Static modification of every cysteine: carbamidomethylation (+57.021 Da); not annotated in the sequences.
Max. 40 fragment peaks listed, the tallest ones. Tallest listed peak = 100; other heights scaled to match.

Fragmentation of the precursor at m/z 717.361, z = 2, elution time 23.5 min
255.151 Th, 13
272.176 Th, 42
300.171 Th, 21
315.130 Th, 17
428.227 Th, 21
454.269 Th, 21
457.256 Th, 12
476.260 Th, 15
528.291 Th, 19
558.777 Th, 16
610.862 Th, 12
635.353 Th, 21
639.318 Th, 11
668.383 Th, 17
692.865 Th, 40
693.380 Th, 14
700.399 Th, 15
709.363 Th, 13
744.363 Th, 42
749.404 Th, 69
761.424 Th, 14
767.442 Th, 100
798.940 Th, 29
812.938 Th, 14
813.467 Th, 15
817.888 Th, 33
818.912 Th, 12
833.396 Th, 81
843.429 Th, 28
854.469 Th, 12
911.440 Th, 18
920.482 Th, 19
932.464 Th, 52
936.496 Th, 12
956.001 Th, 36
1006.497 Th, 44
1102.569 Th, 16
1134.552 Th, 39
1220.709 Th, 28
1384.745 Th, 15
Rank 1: WLQYVSEAGPGAR
Certainty: 99%
Other contenders: none
Modifications: none; Calculated mass: 1432.7099 Da; Intensity explained: 28%; Bonds covered: 6 of 12; Protein match: Polyketide synthase type I (MXAN_4300, Q1D4E8); Location: 495-507; Species: Myxococcus xanthus; Measured neutral mass: 1432.707 Da; Termini: one end was not made by the enzyme
Explained peaks: 272.176 [a2]; 300.171 [b2]; 428.227 [b3]; 457.256 [y5]; 528.291 [y6]; 558.777 [y11-18^2]; 639.318 [y7-18]; 744.363 [y8]; 843.429 [y9]; 1006.497 [y10]; 1134.552 [y11]

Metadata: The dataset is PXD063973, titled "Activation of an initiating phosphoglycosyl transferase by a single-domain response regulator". The material is from Myxococcus xanthus DK 1622. Peptides were generated by digestion with trypsin. Fragment spectra were generated by HCD and measured on Orbitrap Exploris 480.